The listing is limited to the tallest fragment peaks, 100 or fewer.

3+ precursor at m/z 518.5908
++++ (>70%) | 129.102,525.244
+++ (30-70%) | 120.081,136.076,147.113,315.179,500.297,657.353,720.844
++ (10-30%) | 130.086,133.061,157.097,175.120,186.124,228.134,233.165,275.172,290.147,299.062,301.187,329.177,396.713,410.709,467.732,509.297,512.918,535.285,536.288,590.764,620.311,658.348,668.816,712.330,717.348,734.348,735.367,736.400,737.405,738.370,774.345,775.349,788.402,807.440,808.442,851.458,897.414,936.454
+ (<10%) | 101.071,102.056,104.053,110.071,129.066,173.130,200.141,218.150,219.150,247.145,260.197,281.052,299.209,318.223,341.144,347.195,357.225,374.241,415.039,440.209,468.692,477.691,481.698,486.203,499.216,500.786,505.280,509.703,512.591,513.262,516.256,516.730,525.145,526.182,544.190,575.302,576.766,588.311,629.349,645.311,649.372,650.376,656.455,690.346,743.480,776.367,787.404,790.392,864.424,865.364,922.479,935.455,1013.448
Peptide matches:
  ISRYHYNDMVGAK	confident, 99%
PTMs: none
Error: +3.2 ppm
Intensity explained: 44%
Bond coverage: 10 of 12
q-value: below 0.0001
Protein match: Uncharacterized protein (Celly_1607, F0RA87)
Position in protein: 379-391
Observed mass: 1552.751 Da
Order not fixed by the main ion series: S2-R3, Y4-H5
Labelled peaks: {"104.05": "M immonium", "110.07": "H immonium", "129.10": "y1-H2O", "130.09": "y1-NH3", "136.08": "Y immonium", "147.11": "y1", "173.13": "a2", "200.14": "y2-H2O", "218.15": "y2", "228.13": "int. VGA", "275.17": "y3", "329.18": "b5++", "357.23": "b3", "374.24": "y4", "410.71": "b6++", "440.21": "y8-H2O++", "467.73": "b7++", "505.28": "y5", "512.59": "precursor-H2O+++", "512.92": "precursor-NH3+++", "516.73": "b8-NH3++", "525.24": "b8++", "590.76": "b9++", "620.31": "y6", "629.35": "a5", "657.35": "b5", "668.82": "b11++", "712.33": "y12-NH3++", "720.84": "y12++", "734.35": "y7", "897.41": "y8"}

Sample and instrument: Species listed for the study: Cellulophaga lytica and Pseudosulfitobacter pseudonitzschiae. Sample details: material: cells from agar colonies; medium: RMAR agar (1.2% agar). The protease here was trypsin. The mass spectrometer used was Orbitrap Exploris 480, with HCD as the fragmentation method.